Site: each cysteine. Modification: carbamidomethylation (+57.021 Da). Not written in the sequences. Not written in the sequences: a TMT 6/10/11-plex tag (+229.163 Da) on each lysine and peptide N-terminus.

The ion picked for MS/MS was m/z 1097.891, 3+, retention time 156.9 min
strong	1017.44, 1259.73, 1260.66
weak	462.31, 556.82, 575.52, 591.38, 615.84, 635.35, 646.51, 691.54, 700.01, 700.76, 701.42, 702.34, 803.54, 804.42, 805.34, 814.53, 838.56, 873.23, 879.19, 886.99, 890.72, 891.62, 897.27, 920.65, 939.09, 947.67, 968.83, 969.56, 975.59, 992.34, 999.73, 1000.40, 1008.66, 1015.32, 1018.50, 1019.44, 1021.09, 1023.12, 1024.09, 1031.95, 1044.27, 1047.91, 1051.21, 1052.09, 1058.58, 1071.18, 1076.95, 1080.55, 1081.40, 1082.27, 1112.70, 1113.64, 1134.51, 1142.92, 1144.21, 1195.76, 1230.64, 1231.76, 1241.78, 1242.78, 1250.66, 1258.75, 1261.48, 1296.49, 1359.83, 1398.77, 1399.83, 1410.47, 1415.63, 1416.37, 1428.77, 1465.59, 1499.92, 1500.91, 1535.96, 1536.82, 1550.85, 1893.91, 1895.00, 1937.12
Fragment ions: y8 890.72, y11 +PDQ 1230.64, y11++ 615.84, y13 +PA 1398.77, y13++ 700.01, y14 +T 1499.92, y19++ 1017.44, y24++ 1296.49, b4 701.42, b7 +PSN 999.73, b8 +L 1112.70, b9 +M(ox) 1259.73, b12 +PPP 1550.85, b14++ +NQ 897.27, b15++ +T 947.67, y8 13C 891.62, b8 13C 1113.64, b9 13C 1260.66, y13 13C 1399.83, y14 13C 1500.91
Assignment: ENLDPSNLM(ox)PPPNQTPAPDQPFALSTVR (firm)
PTMs: oxidation on M9
Molecular formula: C141[13C]4H228N37[15N]O47S
Matched intensity: 67%
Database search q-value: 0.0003
Source protein: Holocytochrome c-type synthase (HCCS, P53701)
Observed mass: 3290.651 Da
Order not shown by the fragments: E1-D4, P5-N7, N13-Q14, P16-A17, P18-Q20, P21-R28

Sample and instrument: Sample from Homo sapiens. Sample conditions: run type: fraction series; strain: Jurkat; material: cells; health: T-cell acute lymphoblastic leukemia cell line; time: 4 hours; tmt channels: vehicle (DMSO) x3, ALV1 1 µM, ALV2 1 µM; fraction: 10. The protein sample was treated with trypsin for digestion. Instrument: Orbitrap Fusion Lumos, CID. MS2 resolution: low (0.5 m/z tolerance).